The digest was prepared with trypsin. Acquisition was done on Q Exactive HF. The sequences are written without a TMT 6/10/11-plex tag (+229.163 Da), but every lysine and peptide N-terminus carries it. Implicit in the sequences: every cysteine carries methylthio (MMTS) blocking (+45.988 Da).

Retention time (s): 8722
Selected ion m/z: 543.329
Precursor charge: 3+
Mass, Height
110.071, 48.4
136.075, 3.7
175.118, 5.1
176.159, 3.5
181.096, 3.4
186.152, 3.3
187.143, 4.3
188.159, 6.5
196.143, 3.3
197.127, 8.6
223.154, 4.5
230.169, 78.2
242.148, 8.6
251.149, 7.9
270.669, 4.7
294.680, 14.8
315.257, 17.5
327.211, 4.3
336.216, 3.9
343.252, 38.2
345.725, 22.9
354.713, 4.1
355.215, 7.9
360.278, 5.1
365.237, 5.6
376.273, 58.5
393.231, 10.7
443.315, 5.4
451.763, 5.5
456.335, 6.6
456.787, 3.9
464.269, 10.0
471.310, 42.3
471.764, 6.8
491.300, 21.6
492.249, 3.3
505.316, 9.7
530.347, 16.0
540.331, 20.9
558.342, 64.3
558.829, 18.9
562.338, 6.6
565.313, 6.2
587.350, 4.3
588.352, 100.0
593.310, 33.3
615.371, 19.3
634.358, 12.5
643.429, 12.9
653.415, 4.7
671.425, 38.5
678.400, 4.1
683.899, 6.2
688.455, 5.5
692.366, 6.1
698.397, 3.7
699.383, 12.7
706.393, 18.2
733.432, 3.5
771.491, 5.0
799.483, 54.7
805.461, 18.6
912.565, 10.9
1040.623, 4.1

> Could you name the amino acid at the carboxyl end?
K, lysine.

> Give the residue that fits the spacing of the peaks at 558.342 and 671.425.
The gap is 113.083, which matches leucine or isoleucine (L/I), residue mass 113.084.

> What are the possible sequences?
LQSLQLQPDK
Probability: 99%
Other possibilities: none in contention

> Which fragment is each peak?
230.169 is intact tag, 242.148 is int(LQ), 294.680 is y3++, 315.257 is a1, 343.252 is b1, 376.273 is y1, 443.315 is a2, 471.310 is b2, 491.300 is y2, 530.347 is a3, 540.331 is b3-H2O, 558.342 is b3, 588.352 is y3, 634.358 is y9-H2O++, 643.429 is a4, 653.415 is b4-H2O, 671.425 is b4, 698.397 is y4-H2O, 699.383 is y4-NH3, 771.491 is a5, 799.483 is b5, 912.565 is b6, 1040.623 is b7

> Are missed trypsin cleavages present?
No missed cleavages.